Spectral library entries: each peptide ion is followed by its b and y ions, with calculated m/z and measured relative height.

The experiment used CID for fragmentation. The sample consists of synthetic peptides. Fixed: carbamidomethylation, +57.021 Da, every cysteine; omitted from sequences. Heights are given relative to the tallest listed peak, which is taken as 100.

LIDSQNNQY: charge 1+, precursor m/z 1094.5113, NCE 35
310.140	1	y(2)
342.202	1	b(3)
424.183	2	y(3)
429.234	1	b(4)
538.226	13	y(4)
557.293	11	b(5)
666.284	9	y(5)
671.336	18	b(6)
753.316	16	y(6)
785.379	27	b(7)
868.343	27	y(7)
913.437	100	b(8)
981.427	1	y(8)

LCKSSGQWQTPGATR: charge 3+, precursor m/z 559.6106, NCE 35
175.119	2	y(1)
245.128	1	b(4)^2
251.143	20	y(5)^2
274.122	10	b(2)
276.167	2	y(2)
301.666	7	y(6)^2
317.155	1	b(6)^2
347.204	4	y(3)
365.696	2	y(7)^2
381.184	3	b(7)^2
402.217	5	b(3)
404.225	11	y(4)
458.735	18	y(8)^2
474.224	17	b(8)^2
489.249	5	b(4)
501.278	100	y(5)
522.765	5	y(9)^2
538.253	29	b(9)^2
576.281	3	b(5)
588.777	50	b(10)^2
594.791	2	y(11)^2
602.326	49	y(6)
633.302	3	b(6)
637.303	2	b(11)^2
638.307	4	y(12)^2
665.814	2	b(12)^2
701.333	3	b(13)^2
702.355	24	y(13)^2
730.384	18	y(7)
751.856	3	b(14)^2
761.361	22	b(7)
782.370	10	y(14)^2
916.464	11	y(8)
947.440	8	b(8)
1044.522	1	y(9)
1075.499	3	b(9)
1101.544	1	y(10)
1176.547	5	b(10)
1188.576	1	y(11)
1273.599	1	b(11)
1275.608	1	y(12)
1401.658	1	b(13)

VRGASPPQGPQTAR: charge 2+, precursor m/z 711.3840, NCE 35
246.156	3	y(2)
256.177	9	b(2)
313.198	3	b(3)
333.190	1	b(7)^2
347.204	2	y(3)
379.201	1	y(7)^2
384.235	7	b(4)
397.219	2	b(8)^2
425.730	2	b(9)^2
427.728	9	y(8)^2
471.267	33	b(5)
474.257	3	b(10)^2
475.262	2	y(4)
476.254	42	y(9)^2
519.770	2	y(10)^2
538.286	8	b(11)^2
555.289	5	y(11)^2
568.320	6	b(6)
572.315	11	y(5)
588.810	6	b(12)^2
624.328	10	b(13)^2
629.337	27	y(6)
661.850	17	y(13)^2
665.373	17	b(7)
757.395	6	y(7)
793.432	29	b(8)
850.453	25	b(9)
854.448	27	y(8)
947.506	3	b(10)
951.501	100	y(9)
1038.533	22	y(10)
1075.564	9	b(11)
1109.570	8	y(11)
1166.591	66	y(12)
1176.612	5	b(12)
1247.649	26	b(13)
1322.692	1	y(13)

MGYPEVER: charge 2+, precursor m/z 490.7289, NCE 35
175.119	1	y(1)
189.069	5	b(2)
266.640	1	y(4)^2
304.162	2	y(2)
315.166	7	y(5)^2
352.133	45	b(3)
396.698	20	y(6)^2
403.230	2	y(3)
425.209	1	y(7)^2
449.185	1	b(4)
532.273	2	y(4)
578.228	1	b(5)
629.325	100	y(5)
677.296	1	b(6)
792.389	8	y(6)
806.339	1	b(7)
849.410	16	y(7)

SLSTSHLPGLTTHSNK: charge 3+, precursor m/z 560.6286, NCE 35
201.123	5	b(2)
243.127	1	y(4)^2
261.156	1	y(2)
288.155	1	b(3)
293.651	1	y(5)^2
307.151	1	b(6)^2
344.175	2	y(6)^2
348.188	1	y(3)
363.693	1	b(7)^2
389.203	1	b(4)
400.717	1	y(7)^2
412.219	1	b(8)^2
429.227	1	y(8)^2
476.235	1	b(5)
477.754	6	y(9)^2
485.247	3	y(4)
497.272	2	b(10)^2
534.296	4	y(10)^2
586.294	3	y(5)
598.320	1	b(12)^2
602.825	5	y(11)^2
613.294	1	b(6)
646.341	6	y(12)^2
666.849	2	b(13)^2
687.342	5	y(6)
696.865	12	y(13)^2
710.365	1	b(14)^2
726.378	3	b(7)
740.381	100	y(14)^2
767.386	3	b(15)^2
800.426	1	y(7)
823.431	1	b(8)
857.448	1	y(8)
880.452	1	b(9)
954.500	7	y(9)
993.536	1	b(10)
1067.584	1	y(10)
1094.584	1	b(11)
1195.632	1	b(12)
1204.643	1	y(11)

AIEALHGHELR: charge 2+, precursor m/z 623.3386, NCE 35
175.119	1	y(1)
185.128	3	b(2)
288.203	41	y(2)
306.167	1	y(5)^2
314.171	10	b(3)
374.696	11	y(6)^2
385.208	29	b(4)
415.219	1	b(8)^2
417.246	11	y(3)
431.238	9	y(7)^2
466.757	26	y(8)^2
498.292	11	b(5)
531.278	38	y(9)^2
554.305	20	y(4)
611.326	79	y(5)
635.351	24	b(6)
692.373	12	b(7)
748.385	100	y(6)
829.432	11	b(8)
861.469	28	y(7)
932.506	16	y(8)
958.474	45	b(9)
1061.549	11	y(9)
1071.558	12	b(10)

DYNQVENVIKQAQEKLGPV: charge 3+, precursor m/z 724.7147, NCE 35
215.139	6	y(2)
257.173	2	y(5)^2
272.160	6	y(3)
279.098	5	b(2)
321.695	1	y(6)^2
385.245	7	y(4)
385.724	7	y(7)^2
393.140	4	b(3)
421.243	3	y(8)^2
485.272	4	y(9)^2
513.340	27	y(5)
521.199	9	b(4)
549.319	25	y(10)^2
602.304	10	b(10)^2
605.861	16	y(11)^2
620.267	29	b(5)
642.382	57	y(6)
655.396	6	y(12)^2
666.333	100	b(11)^2
701.852	80	b(12)^2
712.417	25	y(13)^2
749.310	6	b(6)
765.881	46	b(13)^2
770.441	63	y(7)
776.938	75	y(14)^2
826.473	57	y(15)^2
830.402	44	b(14)^2
841.478	20	y(8)
863.353	4	b(7)
890.502	27	y(16)^2
894.450	11	b(15)^2
947.523	66	y(17)^2
950.992	47	b(16)^2
962.421	14	b(8)
969.536	11	y(9)
979.503	91	b(17)^2
1028.029	15	b(18)^2
1029.055	8	y(18)^2
1075.505	25	b(9)
1097.631	1	y(10)
1203.600	8	b(10)
1210.715	1	y(11)
1309.784	1	y(12)
1331.659	3	b(11)
1402.696	4	b(12)
1530.755	1	b(13)
1659.797	1	b(14)